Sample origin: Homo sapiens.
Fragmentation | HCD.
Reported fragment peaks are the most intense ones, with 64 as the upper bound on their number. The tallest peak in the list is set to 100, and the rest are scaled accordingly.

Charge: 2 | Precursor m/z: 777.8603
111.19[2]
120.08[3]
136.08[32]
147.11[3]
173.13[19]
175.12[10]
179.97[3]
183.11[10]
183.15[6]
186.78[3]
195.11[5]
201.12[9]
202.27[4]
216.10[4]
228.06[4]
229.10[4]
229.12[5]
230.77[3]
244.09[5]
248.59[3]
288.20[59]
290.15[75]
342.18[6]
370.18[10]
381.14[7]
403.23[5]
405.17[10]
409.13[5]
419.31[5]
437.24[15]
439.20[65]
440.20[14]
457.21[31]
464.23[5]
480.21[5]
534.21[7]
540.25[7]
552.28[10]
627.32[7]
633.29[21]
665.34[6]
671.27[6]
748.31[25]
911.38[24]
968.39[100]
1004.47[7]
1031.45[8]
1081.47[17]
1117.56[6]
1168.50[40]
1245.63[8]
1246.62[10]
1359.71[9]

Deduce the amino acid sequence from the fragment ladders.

The precursor at m/z 777.8603 with charge 2+ has a neutral mass of 1553.706 Da.

y ladder from the C-terminus, baseline water + proton = 19.018:
y1 175.12: +156.10 = R
y2 290.15: +115.03 = D
y3 405.17: +115.02 = possibly D
y4 534.21: +129.04 = E
y5 633.29: +99.08 = V
y6 748.31: +115.02 = D
y7 911.38: +163.07 = Y
y8 968.39: +57.01 = G
y9 1081.47: +113.08 = L/I
y10 1168.50: +87.03 = S
Last y -> MH+ (whole peptide): 386.21 = an unresolved gap

That gives (386.21 Da)SLGYDVE(115.02 Da)DR; these steps do not settle the rest. Any L could be I.

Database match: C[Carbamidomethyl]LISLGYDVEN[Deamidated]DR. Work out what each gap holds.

The gap of 386.21 is C[Carbamidomethyl]LI, calculated 386.199.
The gap of 115.02 is N[Deamidated], calculated 115.027.
Its calculated mass is 1553.703 Da, and the precursor gives 1553.706.

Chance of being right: 99%
Assigned peaks: 175.12 = y1 | 290.15 = y2 | 405.17 = y3 | 534.21 = y4 | 633.29 = y5 | 748.31 = y6 | 911.38 = y7 | 968.39 = y8 | 1081.47 = y9 | 1168.50 = y10 | 173.13 = int IS-CO | 183.11 = int IS-H2O | 201.12 = int IS | 229.12 = int VE | 136.08 = immonium Y